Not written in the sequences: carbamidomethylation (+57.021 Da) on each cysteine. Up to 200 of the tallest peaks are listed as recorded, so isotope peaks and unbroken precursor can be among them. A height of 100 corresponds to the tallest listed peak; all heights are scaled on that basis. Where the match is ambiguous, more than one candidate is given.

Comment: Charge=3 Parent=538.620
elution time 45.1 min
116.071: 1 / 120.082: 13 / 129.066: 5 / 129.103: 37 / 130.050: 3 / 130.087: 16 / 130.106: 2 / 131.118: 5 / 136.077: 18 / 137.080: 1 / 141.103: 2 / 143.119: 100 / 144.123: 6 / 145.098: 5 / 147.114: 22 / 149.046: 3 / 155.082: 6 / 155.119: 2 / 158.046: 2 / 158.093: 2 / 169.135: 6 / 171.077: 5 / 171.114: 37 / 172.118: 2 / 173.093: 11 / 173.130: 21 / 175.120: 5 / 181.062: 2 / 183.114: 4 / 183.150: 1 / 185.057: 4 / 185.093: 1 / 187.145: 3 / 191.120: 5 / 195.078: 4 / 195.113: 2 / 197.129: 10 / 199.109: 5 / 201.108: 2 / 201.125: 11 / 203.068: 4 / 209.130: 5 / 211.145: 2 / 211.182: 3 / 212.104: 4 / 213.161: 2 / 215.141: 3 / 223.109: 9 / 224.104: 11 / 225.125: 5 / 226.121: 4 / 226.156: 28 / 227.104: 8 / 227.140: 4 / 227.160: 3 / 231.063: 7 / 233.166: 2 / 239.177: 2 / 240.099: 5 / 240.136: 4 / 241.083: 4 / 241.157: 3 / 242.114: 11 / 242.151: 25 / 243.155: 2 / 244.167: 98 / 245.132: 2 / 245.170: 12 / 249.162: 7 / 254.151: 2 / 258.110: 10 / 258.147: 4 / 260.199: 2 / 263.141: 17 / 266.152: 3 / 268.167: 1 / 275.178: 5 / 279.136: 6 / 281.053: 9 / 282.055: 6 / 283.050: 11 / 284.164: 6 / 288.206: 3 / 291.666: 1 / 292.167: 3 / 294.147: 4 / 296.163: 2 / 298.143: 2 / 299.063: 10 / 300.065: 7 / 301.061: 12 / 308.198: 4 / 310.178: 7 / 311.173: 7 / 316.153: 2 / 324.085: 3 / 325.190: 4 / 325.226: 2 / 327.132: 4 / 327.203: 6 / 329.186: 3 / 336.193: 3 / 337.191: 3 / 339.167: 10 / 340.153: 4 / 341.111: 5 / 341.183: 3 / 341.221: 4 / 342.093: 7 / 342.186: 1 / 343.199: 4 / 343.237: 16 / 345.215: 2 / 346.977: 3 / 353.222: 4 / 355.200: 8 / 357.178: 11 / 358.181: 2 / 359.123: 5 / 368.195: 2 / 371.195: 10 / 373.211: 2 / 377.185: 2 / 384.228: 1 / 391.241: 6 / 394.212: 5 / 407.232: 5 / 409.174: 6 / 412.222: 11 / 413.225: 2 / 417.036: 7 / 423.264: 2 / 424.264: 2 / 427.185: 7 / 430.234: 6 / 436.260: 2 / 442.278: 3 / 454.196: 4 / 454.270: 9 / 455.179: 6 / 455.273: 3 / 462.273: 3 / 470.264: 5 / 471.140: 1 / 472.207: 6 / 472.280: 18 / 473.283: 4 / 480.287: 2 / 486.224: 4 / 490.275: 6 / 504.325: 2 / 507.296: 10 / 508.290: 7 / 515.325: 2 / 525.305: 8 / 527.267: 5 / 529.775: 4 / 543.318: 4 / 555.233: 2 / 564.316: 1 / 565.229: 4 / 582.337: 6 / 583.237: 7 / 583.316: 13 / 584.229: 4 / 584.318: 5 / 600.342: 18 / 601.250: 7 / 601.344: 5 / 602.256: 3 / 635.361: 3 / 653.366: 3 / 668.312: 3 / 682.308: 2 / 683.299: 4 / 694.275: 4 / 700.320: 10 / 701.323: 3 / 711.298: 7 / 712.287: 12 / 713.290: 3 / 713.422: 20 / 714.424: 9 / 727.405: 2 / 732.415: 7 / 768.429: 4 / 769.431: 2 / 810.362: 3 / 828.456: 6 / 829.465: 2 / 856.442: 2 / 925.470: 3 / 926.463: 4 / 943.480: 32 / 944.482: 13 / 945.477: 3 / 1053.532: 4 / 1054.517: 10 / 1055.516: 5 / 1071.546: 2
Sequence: GLATSLQN[+0.9840]DLQEVPK (confidence 98%)
Mods: deamidation on N8 | Calculated monoisotopic mass: 1612.8308 Da | Backbone bonds with an ion: 13 of 14 | Protein: Spartin (SPART, Q8N0X7) | Species: Homo sapiens | Residues the ladder does not order: G1-L2
Annotation: 147.114 -> y(1), 244.167 -> y(2), 343.237 -> y(3), 472.280 -> y(4), 600.342 -> y(5), 713.422 -> y(6), 828.456 -> y(7), 943.480 -> y(8), 1071.546 -> y(9), 171.114 -> b(2), 242.151 -> b(3), 343.199 -> b(4), 430.234 -> b(5), 543.318 -> b(6), 129.103 -> y(1)-H2O, 130.087 -> y(1)-NH3, 226.156 -> y(2)-H2O, 227.140 -> y(2)-NH3, 325.226 -> y(3)-H2O, 454.270 -> y(4)-H2O, 583.316 -> y(5)-NH3, 291.666 -> y(5)-H2O²⁺, 925.470 -> y(8)-H2O, 1053.532 -> y(9)-H2O, 1054.517 -> y(9)-NH3, 527.267 -> y(9)-H2O²⁺, 325.190 -> b(4)-H2O, 412.222 -> b(5)-H2O, 525.305 -> b(6)-H2O, 653.366 -> b(7)-H2O, 143.119 -> a(2), 515.325 -> a(6), 145.098 -> AT-CO internal, 155.082 -> AT-H2O internal, 169.135 -> VP-CO internal, 173.093 -> AT internal, 173.130 -> SL-CO internal, 183.114 -> SL-H2O internal, 197.129 -> VP internal, 201.125 -> SL internal, 203.068 -> N[+0.9840]D-CO internal, 231.063 -> N[+0.9840]D internal, 240.099 -> QE-H2O internal, 258.110 -> QE internal, 311.173 -> SLQ-H2O internal, 329.186 -> SLQ internal, 357.178 -> LQN[+0.9840] internal, 359.123 -> QN[+0.9840]D internal, 371.195 -> LQE internal, 373.211 -> LATS internal, 470.264 -> LQEV internal, 472.207 -> LQN[+0.9840]D internal, 486.224 -> DLQE internal, 130.106 -> y(1)-H2O+i, 144.123 -> a(2)+i, 172.118 -> b(2)+i, 227.160 -> y(2)-H2O+i, 243.155 -> b(3)+i, 245.170 -> y(2)+i, 358.181 -> LQN[+0.9840] internal+i, 413.225 -> b(5)-H2O+i, 455.273 -> y(4)-H2O+i, 473.283 -> y(4)+i, 584.318 -> y(5)-NH3+i, 601.344 -> y(5)+i, 714.424 -> y(6)+i, 829.465 -> y(7)+i, 944.482 -> y(8)+i, 1055.516 -> y(9)-NH3+i

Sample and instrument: Derived from Homo sapiens. Digestion: trypsin. How were the ions fragmented? By HCD.